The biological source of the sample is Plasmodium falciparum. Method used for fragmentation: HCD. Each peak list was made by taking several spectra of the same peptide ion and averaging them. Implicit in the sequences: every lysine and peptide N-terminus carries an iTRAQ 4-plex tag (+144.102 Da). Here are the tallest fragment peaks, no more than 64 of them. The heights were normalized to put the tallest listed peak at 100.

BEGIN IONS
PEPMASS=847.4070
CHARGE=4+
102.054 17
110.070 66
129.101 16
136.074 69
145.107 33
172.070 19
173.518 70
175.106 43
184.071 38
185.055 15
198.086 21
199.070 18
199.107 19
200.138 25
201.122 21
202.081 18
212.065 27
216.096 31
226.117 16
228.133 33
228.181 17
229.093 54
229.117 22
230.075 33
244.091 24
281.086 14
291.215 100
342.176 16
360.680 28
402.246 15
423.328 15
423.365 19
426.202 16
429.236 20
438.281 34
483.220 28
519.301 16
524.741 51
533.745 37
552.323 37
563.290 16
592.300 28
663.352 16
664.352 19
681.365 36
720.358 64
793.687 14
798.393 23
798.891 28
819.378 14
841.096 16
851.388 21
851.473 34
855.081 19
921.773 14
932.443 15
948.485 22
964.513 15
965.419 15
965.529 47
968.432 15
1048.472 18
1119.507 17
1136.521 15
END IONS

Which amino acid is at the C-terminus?
Residue: lysine (K).

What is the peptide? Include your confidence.
- HFYQMNTAPTTNSNNTNNNINGLENFK, probability 0.99

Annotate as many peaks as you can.
102.054 = imm E; 110.070 = imm H; 136.074 = imm Y; 145.107 = cleaved tag; 172.070 = int NG; 184.071 = int NS-H2O; 198.086 = int NT-H2O; 199.107 = int PT; 200.138 = int NI-CO; 202.081 = int NS; 216.096 = int NT; 228.133 = int NI; 229.093 = int NN; 244.091 = int EN; 291.215 = y1; 342.176 = int NNI; 360.680 = b4++; 426.202 = b5++; 429.236 = b2; 438.281 = y2; 483.220 = b6++; 524.741 = b7-H2O++; 533.745 = b7++; 552.323 = y3; 592.300 = b3; 663.352 = y4-H2O; 664.352 = y4-NH3; 681.365 = y4; 720.358 = b4; 819.378 = b13++; 851.388 = b5; 851.473 = y6; 948.485 = y7-NH3; 965.419 = b6; 965.529 = y7; 1048.472 = b7-H2O; 1119.507 = b8-H2O

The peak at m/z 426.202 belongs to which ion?
m/z: 426.202 | Ion: b5++ | Description: the first 5 residues (HFYQM), charge 2+

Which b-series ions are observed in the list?
b2, b3, b4, b5, b6, b7 and b13.

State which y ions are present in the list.
y1, y2, y3, y4, y6 and y7.